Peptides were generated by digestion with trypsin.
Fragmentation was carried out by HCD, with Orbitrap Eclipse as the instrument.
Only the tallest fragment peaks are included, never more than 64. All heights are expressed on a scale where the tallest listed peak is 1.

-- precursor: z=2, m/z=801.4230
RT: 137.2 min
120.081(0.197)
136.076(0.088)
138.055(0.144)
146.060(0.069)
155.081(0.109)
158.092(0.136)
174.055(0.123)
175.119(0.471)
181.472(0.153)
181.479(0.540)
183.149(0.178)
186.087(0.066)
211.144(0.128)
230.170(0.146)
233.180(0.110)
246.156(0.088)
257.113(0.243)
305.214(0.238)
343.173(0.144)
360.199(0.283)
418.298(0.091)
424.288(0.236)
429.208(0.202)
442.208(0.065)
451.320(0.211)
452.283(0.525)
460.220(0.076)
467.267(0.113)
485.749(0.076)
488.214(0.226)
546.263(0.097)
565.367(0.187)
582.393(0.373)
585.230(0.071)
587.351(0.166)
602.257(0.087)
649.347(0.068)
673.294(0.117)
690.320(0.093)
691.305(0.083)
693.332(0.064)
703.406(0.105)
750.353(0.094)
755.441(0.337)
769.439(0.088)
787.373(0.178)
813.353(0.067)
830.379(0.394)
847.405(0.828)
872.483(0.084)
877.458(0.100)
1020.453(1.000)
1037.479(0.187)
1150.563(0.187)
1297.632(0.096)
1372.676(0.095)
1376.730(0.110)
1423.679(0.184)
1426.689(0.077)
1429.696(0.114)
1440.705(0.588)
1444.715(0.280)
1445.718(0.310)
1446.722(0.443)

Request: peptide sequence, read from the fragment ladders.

Precursor record: m/z 801.4230 | charge 2+ | neutral mass 1600.831 Da.

The y series goes from the C-terminus, and its starting value is water plus a proton (19.018):
y1 175.119: +156.101 = R
y2 246.156: +71.037 = A
y3 360.199: +114.043 = N
y ion 546.263: +186.064 = maybe W, or A + D, or E + G; order not shown
y ion 693.332: +147.069 = F
y ion 750.353: +57.021 = G
y ion 847.405: +97.052 = P
y ion 1037.479: +190.074 = W(+3.99)
y ion 1150.563: +113.084 = L/I
MH+ - last y ion: 451.28 = F with the terminal +304.21

With a proton (1.007) as the starting point, the b ladder from the N-terminus reads:
b1 452.283: +451.276 = F with the terminal +304.21
b2 565.367: +113.084 = L/I
b3 755.441: +190.074 = W(+3.99)

Partial sequence: [TMTpro]-FLW[Trp->Kynurenin]PGF<186.064>NAR. L stands for leucine or isoleucine, which have the same mass.

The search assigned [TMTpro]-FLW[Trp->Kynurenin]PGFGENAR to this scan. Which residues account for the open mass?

GE weighs 186.064, for the gap of 186.064.
The peptide's calculated mass is 1600.832 Da.

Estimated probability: 90%
Peak labels: imm(F) 120.081, int(PG) 155.081, y1-NH3 158.092, y1 175.119, int(NA) 186.087, y2 246.156, tag ion 305.214, y3-NH3 343.173, y3 360.199, a1 424.288, b1 452.283, int(PGFGE) 488.214, y5 546.263, b2 565.367, int(PGFGEN) 602.257, y6 693.332, y7 750.353, b3 755.441, y8-NH3 830.379, y8 847.405, y9-NH3 1020.453, y9 1037.479, y10 1150.563